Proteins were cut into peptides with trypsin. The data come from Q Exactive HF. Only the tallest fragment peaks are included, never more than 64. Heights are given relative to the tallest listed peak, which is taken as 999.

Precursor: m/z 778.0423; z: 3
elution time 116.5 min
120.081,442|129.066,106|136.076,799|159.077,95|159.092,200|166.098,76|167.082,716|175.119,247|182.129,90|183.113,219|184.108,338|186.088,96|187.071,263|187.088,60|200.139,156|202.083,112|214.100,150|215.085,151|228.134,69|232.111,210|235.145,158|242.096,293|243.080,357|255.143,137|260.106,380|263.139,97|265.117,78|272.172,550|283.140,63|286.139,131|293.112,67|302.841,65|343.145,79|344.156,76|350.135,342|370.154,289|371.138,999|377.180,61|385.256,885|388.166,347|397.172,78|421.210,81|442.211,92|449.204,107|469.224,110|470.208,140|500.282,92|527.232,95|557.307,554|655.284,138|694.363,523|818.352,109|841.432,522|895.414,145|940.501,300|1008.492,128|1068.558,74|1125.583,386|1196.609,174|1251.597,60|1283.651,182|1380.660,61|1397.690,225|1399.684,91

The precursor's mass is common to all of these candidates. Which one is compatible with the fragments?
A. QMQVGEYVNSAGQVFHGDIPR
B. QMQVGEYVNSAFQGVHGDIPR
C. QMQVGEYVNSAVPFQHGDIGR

Option: A; peptide: QMQVGEYVNSAGQVFHGDIPR.

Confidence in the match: confident
Assigned peaks: 175.12 y1+ | 272.17 y2+ | 385.26 y3+ | 500.28 y4+ | 557.31 y5+ | 694.36 y6+ | 841.43 y7+ | 940.50 y8+ | 1068.56 y9+ | 1125.58 y10+ | 1196.61 y11+ | 1283.65 y12+ | 1397.69 y13+ | 260.11 b2+ | 388.17 b3+ | 255.14 y2-NH3+ | 1380.66 y13-NH3+ | 242.10 b2-H2O+ | 243.08 b2-NH3+ | 370.15 b3-H2O+ | 371.14 b3-NH3+ | 469.22 b4-H2O+ | 470.21 b4-NH3+ | 527.23 b5-NH3+ | 655.28 b6-H2O+ | 818.35 b7-H2O+ | 232.11 a2+ | 129.07 internal-AG | 159.08 internal-SA | 186.09 internal-GQ | 187.07 internal-GE | 200.14 internal-QV-CO | 202.08 internal-NS | 228.13 internal-QV | 235.15 internal-YV-CO | 263.14 internal-YV | 265.12 internal-EY-CO | 286.14 internal-VGE | 293.11 internal-EY | 344.16 internal-SAGQ | 350.14 internal-GEY | 377.18 internal-YVN | 449.20 internal-VGEY | 120.08 Imm-F | 136.08 Imm-Y